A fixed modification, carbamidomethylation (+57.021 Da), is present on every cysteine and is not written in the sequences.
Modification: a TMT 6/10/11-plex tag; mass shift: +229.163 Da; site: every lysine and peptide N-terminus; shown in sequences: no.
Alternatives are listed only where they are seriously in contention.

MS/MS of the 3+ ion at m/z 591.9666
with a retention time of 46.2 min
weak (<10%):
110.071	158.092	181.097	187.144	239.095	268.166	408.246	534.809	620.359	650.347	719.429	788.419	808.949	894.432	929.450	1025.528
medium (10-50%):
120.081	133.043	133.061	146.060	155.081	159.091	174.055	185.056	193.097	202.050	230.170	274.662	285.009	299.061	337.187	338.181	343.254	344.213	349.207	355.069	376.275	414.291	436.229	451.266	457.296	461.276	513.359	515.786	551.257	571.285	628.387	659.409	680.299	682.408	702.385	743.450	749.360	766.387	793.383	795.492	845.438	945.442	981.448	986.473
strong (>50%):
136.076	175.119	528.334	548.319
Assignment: LAVDCGYW[+31.9898]PLYR (0.90)
Mods: dioxidation on W8
Matched intensity: 43%
Bonds covered: 11 of 11
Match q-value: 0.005
Protein: Pyruvate:ferredoxin oxidoreductase (nifJ, A0ABX6NC80)
Position in protein: 1093-1104
Species: Oceanidesulfovibrio marinus
Order not fixed by the main ion series: none
Annotation: 133.04 = imm(C(cam)); 136.08 = imm(Y); 158.09 = y1-NH3; 159.09 = imm(W); 175.12 = y1; 230.17 = whole tag; 274.66 = y4 2+; 338.18 = y2; 343.25 = b1; 414.29 = b2; 451.27 = y3; 513.36 = b3; 548.32 = y4; 628.39 = b4; 749.36 = y5-NH3; 766.39 = y5; 788.42 = b5; 845.44 = b6; 929.45 = y6; 986.47 = y7

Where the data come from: The sample is from Oceanidesulfovibrio marinus. Experimental condition: run type: fraction series; strain: CS1; material: cells. Digestion protease: trypsin. Measured on Q Exactive Plus (HCD).